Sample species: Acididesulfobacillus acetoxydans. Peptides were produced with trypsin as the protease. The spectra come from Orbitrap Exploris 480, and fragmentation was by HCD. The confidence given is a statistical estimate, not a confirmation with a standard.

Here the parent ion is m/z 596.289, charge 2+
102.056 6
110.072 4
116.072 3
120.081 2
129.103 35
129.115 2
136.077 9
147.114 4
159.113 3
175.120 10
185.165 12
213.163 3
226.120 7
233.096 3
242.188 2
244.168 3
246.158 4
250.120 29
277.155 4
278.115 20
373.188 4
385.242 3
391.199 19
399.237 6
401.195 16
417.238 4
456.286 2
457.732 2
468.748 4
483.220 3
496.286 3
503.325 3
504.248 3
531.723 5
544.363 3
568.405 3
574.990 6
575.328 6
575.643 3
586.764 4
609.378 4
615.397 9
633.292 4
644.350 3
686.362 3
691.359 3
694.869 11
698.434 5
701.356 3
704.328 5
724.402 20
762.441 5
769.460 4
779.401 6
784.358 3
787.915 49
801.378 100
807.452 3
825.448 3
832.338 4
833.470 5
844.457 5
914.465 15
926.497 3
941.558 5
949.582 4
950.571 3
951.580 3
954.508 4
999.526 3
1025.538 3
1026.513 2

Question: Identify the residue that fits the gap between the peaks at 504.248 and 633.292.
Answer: With a residue mass of 129.043, glutamate (E) matches the gap of 129.044.

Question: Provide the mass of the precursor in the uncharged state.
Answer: Neutral mass: 1190.563 Da; formula: (m/z − 1.00728) × 2.

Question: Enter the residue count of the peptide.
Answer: It contains 10 residues.

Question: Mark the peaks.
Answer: 175.120 = y1 +R, 246.158 = y2 +A, 504.248 = y4 +EE, 633.292 = y5 +E, 704.328 = y6 +A, 801.378 = y7 +P, 401.195 = y7^2, 914.465 = y8 +L, 457.732 = y8^2, 278.115 = b2 +NY, 391.199 = b3 +L, 784.358 = y7-NH3, 373.188 = b3-H2O, 250.120 = a2, 277.155 = int(YL), 102.056 = imm E, 129.115 = imm R, 136.077 = imm Y

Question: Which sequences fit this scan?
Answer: NYLPAEEEAR
How sure: very high, 99%
Likely also present: RIEPLDTEAM(ox)AQIRK, 3+, precursor 596.32. Ions: 147.114 = y1, 399.237 = b3, 544.363 = y4, 609.378 = b5, 615.397 = y5, 724.402 = b6, 825.448 = b7, 833.470 = y7, 1025.538 = b9